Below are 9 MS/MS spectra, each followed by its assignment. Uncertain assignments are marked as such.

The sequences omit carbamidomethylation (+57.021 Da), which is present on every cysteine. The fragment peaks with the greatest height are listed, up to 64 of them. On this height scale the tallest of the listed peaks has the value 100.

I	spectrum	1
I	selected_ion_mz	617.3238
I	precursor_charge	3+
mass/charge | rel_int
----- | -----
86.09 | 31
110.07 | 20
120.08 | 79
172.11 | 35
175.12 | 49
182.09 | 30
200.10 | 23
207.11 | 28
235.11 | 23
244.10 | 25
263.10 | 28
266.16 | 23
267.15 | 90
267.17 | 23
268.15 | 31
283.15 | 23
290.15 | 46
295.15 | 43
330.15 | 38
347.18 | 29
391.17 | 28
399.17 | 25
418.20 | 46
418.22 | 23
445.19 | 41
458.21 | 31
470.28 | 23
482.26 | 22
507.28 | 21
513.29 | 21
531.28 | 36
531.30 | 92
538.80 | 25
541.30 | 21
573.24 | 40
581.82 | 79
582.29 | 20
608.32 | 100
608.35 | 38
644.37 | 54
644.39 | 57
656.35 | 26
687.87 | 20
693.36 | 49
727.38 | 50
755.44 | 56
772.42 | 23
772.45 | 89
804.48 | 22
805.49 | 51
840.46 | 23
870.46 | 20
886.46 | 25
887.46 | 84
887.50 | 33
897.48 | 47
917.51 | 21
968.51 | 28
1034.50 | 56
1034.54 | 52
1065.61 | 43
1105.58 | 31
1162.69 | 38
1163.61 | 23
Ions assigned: -
Peptide: not identified

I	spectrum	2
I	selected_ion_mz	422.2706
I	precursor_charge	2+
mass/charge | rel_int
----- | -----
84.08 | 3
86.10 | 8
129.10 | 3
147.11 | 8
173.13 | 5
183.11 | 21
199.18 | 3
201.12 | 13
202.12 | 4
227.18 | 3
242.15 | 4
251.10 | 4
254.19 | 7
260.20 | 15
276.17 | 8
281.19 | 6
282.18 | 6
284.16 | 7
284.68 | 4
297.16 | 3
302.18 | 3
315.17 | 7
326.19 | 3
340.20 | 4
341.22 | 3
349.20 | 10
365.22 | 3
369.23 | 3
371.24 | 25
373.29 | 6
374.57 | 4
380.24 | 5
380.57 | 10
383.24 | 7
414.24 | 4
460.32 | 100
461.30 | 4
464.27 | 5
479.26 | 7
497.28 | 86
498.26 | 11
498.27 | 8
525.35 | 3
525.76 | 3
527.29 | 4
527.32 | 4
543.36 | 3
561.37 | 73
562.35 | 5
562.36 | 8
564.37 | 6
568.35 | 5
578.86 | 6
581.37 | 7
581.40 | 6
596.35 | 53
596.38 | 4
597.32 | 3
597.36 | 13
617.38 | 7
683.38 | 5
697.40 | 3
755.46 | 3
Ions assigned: -
Peptide: unknown

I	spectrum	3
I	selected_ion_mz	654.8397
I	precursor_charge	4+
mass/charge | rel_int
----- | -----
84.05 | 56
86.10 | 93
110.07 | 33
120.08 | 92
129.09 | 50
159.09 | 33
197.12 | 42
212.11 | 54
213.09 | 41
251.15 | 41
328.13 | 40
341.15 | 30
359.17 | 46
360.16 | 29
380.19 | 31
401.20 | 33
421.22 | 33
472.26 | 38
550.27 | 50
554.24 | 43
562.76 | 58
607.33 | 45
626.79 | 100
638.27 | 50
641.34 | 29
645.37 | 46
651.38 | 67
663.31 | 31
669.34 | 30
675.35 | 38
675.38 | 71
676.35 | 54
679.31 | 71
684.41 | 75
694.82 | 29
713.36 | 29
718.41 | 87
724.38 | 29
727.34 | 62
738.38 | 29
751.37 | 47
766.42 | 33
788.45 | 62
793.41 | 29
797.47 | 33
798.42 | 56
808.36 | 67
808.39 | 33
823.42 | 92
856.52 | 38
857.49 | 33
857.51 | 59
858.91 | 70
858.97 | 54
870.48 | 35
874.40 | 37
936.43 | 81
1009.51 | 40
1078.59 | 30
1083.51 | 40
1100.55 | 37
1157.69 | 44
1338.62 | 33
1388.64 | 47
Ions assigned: -
Peptide: unassigned

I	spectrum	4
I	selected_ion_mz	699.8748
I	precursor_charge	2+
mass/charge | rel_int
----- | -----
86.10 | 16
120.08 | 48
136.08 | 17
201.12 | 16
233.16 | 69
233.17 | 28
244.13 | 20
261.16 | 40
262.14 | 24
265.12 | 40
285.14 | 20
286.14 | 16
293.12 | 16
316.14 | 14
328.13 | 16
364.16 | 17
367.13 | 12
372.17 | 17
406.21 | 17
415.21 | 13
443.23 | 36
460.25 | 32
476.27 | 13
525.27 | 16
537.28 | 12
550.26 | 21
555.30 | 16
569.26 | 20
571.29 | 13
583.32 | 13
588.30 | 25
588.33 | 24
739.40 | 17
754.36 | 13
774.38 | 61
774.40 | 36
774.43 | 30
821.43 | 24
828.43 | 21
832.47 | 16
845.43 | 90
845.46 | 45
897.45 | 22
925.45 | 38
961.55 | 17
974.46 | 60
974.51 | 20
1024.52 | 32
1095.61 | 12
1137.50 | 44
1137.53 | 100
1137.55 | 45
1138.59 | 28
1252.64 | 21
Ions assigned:
262.14	y2
774.38	y6
1138.59	y9
261.16	b2
1024.52	b8
1252.64	b10
244.13	y2-18
233.16	a2
86.10	L/I immonium
120.08	F immonium
Peptide: FLRAHDFHLDK
Certainty: 35%
Other contenders: anything else (prob. 65%)

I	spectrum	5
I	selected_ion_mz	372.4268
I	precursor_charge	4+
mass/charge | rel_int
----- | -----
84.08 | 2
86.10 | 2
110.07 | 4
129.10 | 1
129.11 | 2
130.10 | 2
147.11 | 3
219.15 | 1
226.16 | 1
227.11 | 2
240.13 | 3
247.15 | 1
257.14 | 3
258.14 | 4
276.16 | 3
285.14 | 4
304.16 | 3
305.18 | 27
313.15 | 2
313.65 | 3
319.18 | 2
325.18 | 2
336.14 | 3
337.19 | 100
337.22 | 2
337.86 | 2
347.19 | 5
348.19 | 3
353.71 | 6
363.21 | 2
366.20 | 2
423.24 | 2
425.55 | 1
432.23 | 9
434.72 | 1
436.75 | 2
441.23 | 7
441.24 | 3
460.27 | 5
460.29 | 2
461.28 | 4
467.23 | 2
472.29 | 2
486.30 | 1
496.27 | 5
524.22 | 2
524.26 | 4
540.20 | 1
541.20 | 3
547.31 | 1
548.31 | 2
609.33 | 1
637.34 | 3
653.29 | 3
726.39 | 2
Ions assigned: -
Peptide: unknown

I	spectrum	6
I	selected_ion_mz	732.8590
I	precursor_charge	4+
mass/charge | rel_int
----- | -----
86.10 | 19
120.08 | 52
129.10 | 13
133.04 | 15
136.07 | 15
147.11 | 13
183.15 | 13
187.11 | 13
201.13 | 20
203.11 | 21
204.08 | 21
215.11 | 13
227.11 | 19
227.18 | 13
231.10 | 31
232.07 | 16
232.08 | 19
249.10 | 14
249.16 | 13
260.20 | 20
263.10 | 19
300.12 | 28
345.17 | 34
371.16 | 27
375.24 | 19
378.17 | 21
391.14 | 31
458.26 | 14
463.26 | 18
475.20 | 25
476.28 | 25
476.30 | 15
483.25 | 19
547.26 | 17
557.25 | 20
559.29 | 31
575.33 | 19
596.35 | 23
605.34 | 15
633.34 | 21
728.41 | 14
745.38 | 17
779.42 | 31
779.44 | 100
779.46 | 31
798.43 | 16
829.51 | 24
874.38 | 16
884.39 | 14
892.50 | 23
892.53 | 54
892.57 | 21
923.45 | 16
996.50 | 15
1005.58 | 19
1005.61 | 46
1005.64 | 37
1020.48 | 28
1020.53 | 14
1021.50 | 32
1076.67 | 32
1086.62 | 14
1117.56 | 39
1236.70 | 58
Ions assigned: -
Peptide: no reliable match

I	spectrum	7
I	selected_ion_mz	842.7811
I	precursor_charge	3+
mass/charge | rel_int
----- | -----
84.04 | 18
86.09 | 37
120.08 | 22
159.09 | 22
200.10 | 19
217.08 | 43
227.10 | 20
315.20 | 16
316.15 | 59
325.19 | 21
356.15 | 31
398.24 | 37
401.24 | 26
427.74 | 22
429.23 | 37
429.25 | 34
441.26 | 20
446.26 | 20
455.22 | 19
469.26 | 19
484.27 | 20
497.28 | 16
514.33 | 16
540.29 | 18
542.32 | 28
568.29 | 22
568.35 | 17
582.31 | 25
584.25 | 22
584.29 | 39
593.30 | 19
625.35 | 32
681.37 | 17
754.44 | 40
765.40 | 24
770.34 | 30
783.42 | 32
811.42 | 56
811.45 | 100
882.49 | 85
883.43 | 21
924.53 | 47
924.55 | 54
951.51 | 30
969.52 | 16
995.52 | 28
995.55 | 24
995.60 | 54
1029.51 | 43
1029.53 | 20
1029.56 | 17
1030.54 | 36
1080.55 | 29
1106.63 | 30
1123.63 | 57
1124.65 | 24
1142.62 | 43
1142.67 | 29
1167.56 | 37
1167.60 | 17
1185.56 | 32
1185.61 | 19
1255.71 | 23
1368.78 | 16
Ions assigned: -
Peptide: no peptide assigned

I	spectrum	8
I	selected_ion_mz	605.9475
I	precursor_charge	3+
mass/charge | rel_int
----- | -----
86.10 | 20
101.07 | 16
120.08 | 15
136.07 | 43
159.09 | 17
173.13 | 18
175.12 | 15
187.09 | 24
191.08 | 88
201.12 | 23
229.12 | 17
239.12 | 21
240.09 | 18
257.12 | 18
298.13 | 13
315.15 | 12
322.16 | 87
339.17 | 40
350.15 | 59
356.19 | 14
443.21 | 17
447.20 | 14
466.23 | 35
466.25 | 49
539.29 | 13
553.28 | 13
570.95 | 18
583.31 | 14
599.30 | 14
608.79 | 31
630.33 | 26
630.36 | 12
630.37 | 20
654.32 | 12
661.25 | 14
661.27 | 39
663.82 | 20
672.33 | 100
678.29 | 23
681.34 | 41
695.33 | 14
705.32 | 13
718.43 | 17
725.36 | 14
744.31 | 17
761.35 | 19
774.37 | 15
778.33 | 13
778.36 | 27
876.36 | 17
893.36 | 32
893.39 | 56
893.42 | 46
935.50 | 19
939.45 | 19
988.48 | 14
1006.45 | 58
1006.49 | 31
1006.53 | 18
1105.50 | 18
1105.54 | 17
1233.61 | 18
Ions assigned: -
Peptide: unknown

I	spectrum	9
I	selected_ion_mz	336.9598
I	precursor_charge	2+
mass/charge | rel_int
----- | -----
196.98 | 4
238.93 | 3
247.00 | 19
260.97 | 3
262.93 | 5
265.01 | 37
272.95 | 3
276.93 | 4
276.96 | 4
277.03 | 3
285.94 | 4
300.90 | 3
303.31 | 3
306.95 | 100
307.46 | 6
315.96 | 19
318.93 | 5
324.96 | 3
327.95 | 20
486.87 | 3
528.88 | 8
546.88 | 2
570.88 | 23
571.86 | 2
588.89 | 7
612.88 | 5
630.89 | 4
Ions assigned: -
Peptide: no reliable match

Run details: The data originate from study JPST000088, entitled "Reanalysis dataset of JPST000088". In terms of species, the sample is from Homo sapiens. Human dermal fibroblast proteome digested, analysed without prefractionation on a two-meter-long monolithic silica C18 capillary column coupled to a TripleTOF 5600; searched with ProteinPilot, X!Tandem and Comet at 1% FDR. The proteins underwent trypsin digestion. The experiment used TripleTOF 5600 as its mass spectrometer.